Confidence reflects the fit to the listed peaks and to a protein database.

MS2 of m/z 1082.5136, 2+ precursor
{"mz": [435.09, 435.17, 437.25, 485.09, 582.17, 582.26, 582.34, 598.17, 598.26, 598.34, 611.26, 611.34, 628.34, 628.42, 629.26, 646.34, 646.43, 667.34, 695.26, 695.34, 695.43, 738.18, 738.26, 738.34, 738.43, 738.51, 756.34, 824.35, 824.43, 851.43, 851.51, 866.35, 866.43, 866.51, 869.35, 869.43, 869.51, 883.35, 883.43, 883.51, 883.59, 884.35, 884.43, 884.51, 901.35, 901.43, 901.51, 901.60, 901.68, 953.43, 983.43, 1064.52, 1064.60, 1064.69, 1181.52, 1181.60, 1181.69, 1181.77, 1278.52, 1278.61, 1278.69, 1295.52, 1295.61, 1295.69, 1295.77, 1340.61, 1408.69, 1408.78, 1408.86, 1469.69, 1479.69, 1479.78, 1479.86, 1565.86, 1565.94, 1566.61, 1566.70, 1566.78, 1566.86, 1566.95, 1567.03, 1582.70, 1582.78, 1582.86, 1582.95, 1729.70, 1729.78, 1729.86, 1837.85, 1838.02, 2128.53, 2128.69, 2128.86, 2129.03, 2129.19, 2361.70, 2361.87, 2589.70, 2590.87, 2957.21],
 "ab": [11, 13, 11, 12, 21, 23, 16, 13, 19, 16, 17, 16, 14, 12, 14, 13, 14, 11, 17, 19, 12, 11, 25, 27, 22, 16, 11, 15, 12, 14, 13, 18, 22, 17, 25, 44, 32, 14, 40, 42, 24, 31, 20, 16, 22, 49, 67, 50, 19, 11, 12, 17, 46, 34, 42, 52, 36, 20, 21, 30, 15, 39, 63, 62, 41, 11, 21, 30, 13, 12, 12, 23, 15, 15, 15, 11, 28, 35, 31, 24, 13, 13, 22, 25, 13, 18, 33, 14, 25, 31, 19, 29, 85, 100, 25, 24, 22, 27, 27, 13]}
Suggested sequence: [Gln->pyro-Glu]-QSQTGLSALNGGNEELFSNSK
How sure: 0.99
Alternative assignments: none
Chemical formula: C90H142N26O36 | Theoretical neutral mass: 2163.0080 Da | Share of listed intensity explained: 24% | Backbone bonds with an ion: 12 of 20 | Source protein: Protein-export membrane protein SecG (secG, A0AAE2JTM8) | Protein positions: 40-60 | Order not shown by the fragments: Q1-Q3, T4-G5, G11-N13, S18-K21
Peaks accounted for: 435.17: y4, 582.26: y5, 695.34: y6, 824.35: y7, 953.43: y8, 1181.60: y11, 1295.61: y12, 1408.78: y13, 1479.78: y14, 1566.78: y15, 1838.02: y18, 485.09: b5, 598.26: b6, 756.34: b8, 869.43: b9, 983.43: b10, 1340.61: b14, 1469.69: b15, 1582.86: b16, 1729.78: b17, 1278.69: y12-NH3, 667.34: b7-H2O, 738.34: b8-H2O, 851.43: b9-H2O, 1565.86: b16-NH3

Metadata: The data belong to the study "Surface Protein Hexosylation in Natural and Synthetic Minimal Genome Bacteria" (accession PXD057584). The study covers Mycoplasmoides genitalium G37 and Mycoplasma mycoides subsp. capri str. GM12. Stationary-phase cells grown in SP4 with maltose, PBS-washed, osmotically lysed, membranes pelleted at 36,000 x g; Rapigest, reduction/alkylation, trypsin/Lys-C digest, C18 cleanup; nanoLC C18 on Orbitrap Velos Pro, top-18 CID DDA. The sample: strain: JCVI-Syn3A; material: membrane-enriched cell fraction; genotype: synthetic minimal genome; medium: SP4 medium with 3 mg/mL maltose; time: stationary phase; extract: trypsin/Lys-C digest, C18 cleanup. Proteolytic enzyme: trypsin. These spectra were measured on LTQ Orbitrap Velos Pro. Fragment m/z values are accurate only to about 0.5.